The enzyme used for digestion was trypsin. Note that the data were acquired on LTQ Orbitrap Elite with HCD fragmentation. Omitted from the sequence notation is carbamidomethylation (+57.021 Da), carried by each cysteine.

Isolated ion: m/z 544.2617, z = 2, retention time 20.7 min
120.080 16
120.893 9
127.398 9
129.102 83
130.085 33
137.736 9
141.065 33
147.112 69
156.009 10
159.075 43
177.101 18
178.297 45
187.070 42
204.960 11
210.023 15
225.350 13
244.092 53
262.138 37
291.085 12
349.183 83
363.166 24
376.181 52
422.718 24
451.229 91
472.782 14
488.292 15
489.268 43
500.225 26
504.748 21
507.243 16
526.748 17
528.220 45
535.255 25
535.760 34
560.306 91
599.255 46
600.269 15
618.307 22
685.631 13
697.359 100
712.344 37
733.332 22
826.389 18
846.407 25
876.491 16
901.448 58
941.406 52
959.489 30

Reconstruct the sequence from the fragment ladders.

The neutral mass of the precursor (m/z 544.2617, 2+) is 1086.509 Da.

The y ladder begins at 19.018 (water plus a proton) and is read from the C-terminus:
y1 147.112: +128.094 = K
y2 262.138: +115.026 = D
y3 376.181: +114.043 = N
y4 489.268: +113.087 = L/I
y5 560.306: +71.038 = A
y6 697.359: +137.053 = H
y8 901.448: +204.089 = tentatively F + G, order unknown
Whole peptide (MH+) minus the last y ion: 186.07 = tentatively W, or A + D, or E + G, order unknown

With a proton (1.007) as the starting point, the b ladder from the N-terminus reads:
b? 187.070: +186.063 = tentatively W, or A + D, or E + G, order unknown
b? 244.092: +57.022 = G
b? 528.220: +284.128 = tentatively F + H, order unknown
b? 599.255: +71.035 = A
b? 712.344: +113.089 = L/I
b? 826.389: +114.045 = N
b? 941.406: +115.017 = D
Gap between the last b ion and the whole peptide (MH+, less water): 128.10 = K

b 244.092 plus y 697.359 differs from the neutral mass plus two protons by 147.07 = F

Putting the steps together: {186.063}GFHALNDK. This is not a full sequence. Read L as L or I.

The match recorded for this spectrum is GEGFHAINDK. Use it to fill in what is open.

186.063 = GE (calculated 186.064)
Peptide mass: 1086.509 Da (calculated).

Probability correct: 0.99
Peak annotations: 697.36 y6 | 560.31 y5 | 451.23 y8++ | 129.10 y1-H2O | 349.18 y6++ | 147.11 y1 | 901.45 y8 | 244.09 b3 | 376.18 y3 | 941.41 b9 | 599.26 b6 | 528.22 b5 | 159.08 a2 | 489.27 y4 | 187.07 b2 | 712.34 b7 | 262.14 y2 | 130.09 y1-NH3 | 500.23 a5 | 535.26 precursor-H2O++ | 422.72 y7++ | 826.39 b8 | 120.08 immonium F